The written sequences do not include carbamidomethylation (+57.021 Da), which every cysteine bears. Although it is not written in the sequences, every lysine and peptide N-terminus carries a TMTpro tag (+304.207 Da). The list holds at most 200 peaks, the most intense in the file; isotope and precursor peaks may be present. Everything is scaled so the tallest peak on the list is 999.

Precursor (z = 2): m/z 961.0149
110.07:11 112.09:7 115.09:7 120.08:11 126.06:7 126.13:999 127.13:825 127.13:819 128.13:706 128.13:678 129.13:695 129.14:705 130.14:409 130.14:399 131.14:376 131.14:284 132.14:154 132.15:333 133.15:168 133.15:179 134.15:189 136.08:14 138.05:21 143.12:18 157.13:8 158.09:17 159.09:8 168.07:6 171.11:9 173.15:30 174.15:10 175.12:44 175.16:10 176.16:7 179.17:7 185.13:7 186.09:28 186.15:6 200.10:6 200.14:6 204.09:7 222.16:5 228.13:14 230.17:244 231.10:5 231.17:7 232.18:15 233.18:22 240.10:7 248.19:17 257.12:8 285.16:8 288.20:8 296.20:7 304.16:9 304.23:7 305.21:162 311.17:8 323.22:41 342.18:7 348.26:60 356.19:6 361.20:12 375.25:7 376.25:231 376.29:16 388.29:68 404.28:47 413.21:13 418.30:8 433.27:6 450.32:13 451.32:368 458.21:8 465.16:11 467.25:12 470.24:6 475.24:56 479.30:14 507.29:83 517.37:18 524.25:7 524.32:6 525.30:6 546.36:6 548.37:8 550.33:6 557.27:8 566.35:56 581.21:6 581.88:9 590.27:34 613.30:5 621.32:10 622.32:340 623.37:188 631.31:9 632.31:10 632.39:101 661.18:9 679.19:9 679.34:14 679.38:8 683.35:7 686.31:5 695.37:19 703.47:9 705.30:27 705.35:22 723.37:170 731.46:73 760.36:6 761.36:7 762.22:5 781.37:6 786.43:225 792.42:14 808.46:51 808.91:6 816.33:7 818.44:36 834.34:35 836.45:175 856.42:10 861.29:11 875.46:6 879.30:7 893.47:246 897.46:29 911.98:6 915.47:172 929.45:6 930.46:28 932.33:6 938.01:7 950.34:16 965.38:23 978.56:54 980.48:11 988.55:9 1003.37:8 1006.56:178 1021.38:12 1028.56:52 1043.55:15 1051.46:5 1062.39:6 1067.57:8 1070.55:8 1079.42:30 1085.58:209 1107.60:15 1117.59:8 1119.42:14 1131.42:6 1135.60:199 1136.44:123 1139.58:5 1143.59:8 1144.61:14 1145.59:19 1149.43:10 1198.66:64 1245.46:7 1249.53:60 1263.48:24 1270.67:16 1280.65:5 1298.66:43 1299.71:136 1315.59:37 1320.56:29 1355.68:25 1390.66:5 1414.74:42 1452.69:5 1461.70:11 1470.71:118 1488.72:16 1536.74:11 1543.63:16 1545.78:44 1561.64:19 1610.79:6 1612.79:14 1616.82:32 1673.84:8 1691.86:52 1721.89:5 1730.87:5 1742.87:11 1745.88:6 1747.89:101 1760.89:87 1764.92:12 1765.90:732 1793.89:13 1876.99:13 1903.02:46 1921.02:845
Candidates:
1. AMDTLGIEYGDK - confident
Calculated mass: 1920.0160 Da
Intensity explained: 80%
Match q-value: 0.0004
Organism: Python bivittatus
Measured neutral mass: 1920.015 Da
Peak identities: 126.13 tag reporter, 127.13 tag reporter, 127.13 tag reporter, 128.13 tag reporter, 128.13 tag reporter, 129.13 tag reporter, 129.14 tag reporter, 130.14 tag reporter, 130.14 tag reporter, 131.14 tag reporter, 131.14 tag reporter, 132.14 tag reporter, 132.15 tag reporter, 133.15 tag reporter, 133.15 tag reporter, 134.15 tag reporter, 136.08 immonium Y, 143.12 int LG-CO, 171.11 int LG, 305.21 whole tag, 348.26 a(1)+, 376.25 b(1)+, 451.32 y(1)+, 465.16 int EYGD, 479.30 a(2)+, 507.29 b(2)+, 566.35 y(2)+, 622.32 b(3)+, 623.37 y(3)+, 695.37 a(4)+, 705.35 b(4)-H2O+, 723.37 b(4)+, 786.43 y(4)+, 808.46 a(5)+, 818.44 b(5)-H2O+, 836.45 b(5)+, 875.46 b(6)-H2O+, 893.47 b(6)+, 897.46 y(5)-H2O+, 915.47 y(5)+, 978.56 a(7)+, 988.55 b(7)-H2O+, 1006.56 b(7)+, 1028.56 y(6)+, 1067.57 y(7)-H2O+, 1085.58 y(7)+, 1107.60 a(8)+, 1117.59 b(8)-H2O+, 1135.60 b(8)+, 1198.66 y(8)+, 1270.67 a(9)+, 1280.65 b(9)-H2O+, 1298.66 b(9)+, 1299.71 y(9)+, 1355.68 b(10)+, 1414.74 y(10)+, 1452.69 b(11)-H2O+, 1470.71 b(11)+, 1545.78 y(11)+, 1921.02 prec+

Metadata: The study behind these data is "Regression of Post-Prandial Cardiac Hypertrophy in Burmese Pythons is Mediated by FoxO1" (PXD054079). The sample was taken from Python bivittatus. The study asks how post-prandial cardiac hypertrophy in Burmese pythons regresses during fasting after a meal. Python ventricular tissue from several feeding timepoints (2 pythons per timepoint, 2 preparations per ventricle) was profiled by TMT-based proteomics alongside transcriptomics, and FoxO1 function was tested in cultured cardiomyocytes treated with post-fed python plasma. Recorded for this sample: material: heart ventricle tissue; mixed: pooled feeding timepoints (TMT multiplex). Digestion protease: trypsin. Acquisition instrument: Q Exactive HF-X. Fragment peaks have been charge-reduced to 1+ wherever their charge could be determined.